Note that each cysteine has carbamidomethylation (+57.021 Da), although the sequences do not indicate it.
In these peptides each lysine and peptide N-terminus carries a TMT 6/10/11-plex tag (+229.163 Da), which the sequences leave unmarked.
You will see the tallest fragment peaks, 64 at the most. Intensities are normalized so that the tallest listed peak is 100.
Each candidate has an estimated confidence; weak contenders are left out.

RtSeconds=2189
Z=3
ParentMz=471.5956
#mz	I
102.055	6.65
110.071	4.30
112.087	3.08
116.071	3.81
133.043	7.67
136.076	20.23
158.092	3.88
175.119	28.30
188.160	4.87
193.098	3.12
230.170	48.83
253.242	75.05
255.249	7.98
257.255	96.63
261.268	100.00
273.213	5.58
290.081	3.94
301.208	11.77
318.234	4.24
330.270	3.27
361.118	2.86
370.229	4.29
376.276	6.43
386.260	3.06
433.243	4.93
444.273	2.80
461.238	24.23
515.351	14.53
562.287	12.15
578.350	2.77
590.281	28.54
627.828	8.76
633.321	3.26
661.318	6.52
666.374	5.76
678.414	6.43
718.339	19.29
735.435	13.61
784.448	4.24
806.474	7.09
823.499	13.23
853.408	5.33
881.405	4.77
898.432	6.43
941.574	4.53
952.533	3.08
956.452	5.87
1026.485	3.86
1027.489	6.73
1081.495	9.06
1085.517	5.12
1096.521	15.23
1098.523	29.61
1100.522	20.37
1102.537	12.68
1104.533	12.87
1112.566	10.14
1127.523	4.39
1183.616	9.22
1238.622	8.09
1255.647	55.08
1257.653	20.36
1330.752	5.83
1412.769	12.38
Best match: ACEAGYKR 99%
Modified residues: only the fixed ones; Monoisotopic mass: 1411.7648 Da; Precursor mass error: +0.1 ppm; Intensity explained: 36%; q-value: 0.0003; Precursor neutral mass: 1411.765 Da; Order taken from the database: none
Identified fragments:
| m/z | ion |
|---|---|
| 175.119 | y1 +R |
| 823.499 | y5 |
| 952.533 | y6 +E |
| 1112.566 | y7 +C |
| 301.208 | b1 +A |
| 461.238 | b2 +C |
| 590.281 | b3 +E |
| 661.318 | b4 +A |
| 718.339 | b5 +G |
| 881.405 | b6 +Y |
| 158.092 | y1-NH3 |
| 515.351 | y2-NH3 |
| 678.414 | y3-NH3 |
| 735.435 | y4-NH3 |
| 806.474 | y5-NH3 |
| 273.213 | a1 |
| 433.243 | a2 |
| 562.287 | a3 |
| 633.321 | a4 |
| 853.408 | a6 |
| 1412.769 | parent |
| 361.118 | internal CEA |
| 578.350 | internal GYK |
| 102.055 | immonium E |
| 112.087 | immonium R-NH3 |
| 133.043 | immonium C(cam) |
| 136.076 | immonium Y |
| 230.170 | tag ion |

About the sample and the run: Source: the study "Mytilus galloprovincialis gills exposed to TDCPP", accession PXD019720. Sample from Mytilus galloprovincialis. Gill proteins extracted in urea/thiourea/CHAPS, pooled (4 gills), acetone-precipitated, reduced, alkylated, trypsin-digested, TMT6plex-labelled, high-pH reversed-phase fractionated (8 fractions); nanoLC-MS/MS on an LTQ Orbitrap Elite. Digested with trypsin. Recorded on LTQ Orbitrap Elite.